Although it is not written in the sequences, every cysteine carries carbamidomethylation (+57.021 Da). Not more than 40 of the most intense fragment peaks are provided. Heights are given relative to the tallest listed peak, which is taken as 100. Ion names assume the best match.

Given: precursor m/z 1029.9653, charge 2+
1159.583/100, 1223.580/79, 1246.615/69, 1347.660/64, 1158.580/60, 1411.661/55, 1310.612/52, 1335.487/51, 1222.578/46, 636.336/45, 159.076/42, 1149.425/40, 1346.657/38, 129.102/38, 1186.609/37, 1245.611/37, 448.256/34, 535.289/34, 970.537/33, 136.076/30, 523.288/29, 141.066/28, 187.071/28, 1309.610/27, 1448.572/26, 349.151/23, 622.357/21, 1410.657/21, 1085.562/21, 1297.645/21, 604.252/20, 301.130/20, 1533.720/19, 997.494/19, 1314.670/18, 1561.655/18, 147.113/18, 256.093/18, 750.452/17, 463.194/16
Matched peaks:
147.113: y1 +K
448.256: y4 +GPF
535.289: y5 +S
636.336: y6 +T
1222.578: y11
1309.610: y12 +S
1410.657: y13 +T
349.151: b3 +YGQ
463.194: b4 +N
129.102: y1-H2O
1158.580: y11-CH4SO
1245.611: y12-CH4SO
1346.657: y13-CH4SO
136.076: Y immonium
Peptide call: YGQNWTSPENM(ox)VTSGPFK
Match confidence: 0.99
Mods: oxidation on M11
Chemical formula: C91H131N23O30S
Monoisotopic mass: 2057.9153 Da
Precursor error: +0.4 ppm
Matched intensity: 33%
Bond coverage: 9 of 17
Measured neutral mass: 2057.916 Da
Order taken from the database: Y1-Q3, P8-V12, G15-F17

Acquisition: The sample was obtained from Borreliella burgdorferi. Experimental condition: run type: fraction series; strain: B31-5A4; extract: total proteome, high pH reversed-phase fractionation; fraction: fraction 6.